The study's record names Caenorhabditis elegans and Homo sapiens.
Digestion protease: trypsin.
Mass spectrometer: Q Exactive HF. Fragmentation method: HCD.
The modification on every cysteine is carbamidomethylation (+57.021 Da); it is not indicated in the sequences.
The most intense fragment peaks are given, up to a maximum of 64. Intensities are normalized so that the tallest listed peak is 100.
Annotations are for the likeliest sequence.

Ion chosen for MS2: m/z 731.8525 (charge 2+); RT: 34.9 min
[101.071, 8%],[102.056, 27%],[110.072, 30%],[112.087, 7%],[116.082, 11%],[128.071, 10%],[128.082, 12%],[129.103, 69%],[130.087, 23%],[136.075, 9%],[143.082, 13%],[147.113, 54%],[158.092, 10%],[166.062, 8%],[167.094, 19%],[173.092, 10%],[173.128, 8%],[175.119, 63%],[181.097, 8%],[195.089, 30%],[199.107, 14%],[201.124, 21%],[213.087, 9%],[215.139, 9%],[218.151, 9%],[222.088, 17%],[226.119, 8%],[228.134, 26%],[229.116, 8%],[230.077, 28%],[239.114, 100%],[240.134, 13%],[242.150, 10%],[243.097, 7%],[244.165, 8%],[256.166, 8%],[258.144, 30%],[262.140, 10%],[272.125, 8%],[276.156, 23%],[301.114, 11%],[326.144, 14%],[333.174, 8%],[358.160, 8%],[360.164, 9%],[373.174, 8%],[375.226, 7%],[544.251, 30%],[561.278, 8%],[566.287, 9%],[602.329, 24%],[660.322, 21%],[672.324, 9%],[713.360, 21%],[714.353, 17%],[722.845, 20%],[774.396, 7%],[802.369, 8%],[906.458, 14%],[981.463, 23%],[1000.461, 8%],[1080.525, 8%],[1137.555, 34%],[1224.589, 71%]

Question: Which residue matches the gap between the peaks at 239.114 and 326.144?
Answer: It works out to 87.030, which fits serine (S) (residue mass 87.032).

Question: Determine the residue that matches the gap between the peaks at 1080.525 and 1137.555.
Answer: Difference 57.030, in line with glycine (G) (residue mass 57.021).

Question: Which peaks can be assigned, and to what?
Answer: 175.119 y1 | 566.287 y4 | 981.463 y8 | 1080.525 y9 | 1137.555 y10 | 1224.589 y11 | 239.114 b2 | 326.144 b3 | 158.092 y1-NH3 | 672.324 y12-H2O^2 | 722.845 precursor-H2O^2 | 102.056 imm(E) | 110.072 imm(H) | 112.087 imm(R-NH3) | 136.075 imm(Y)

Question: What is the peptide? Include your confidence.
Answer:
  THSGVNTAEVYER: confident, 99%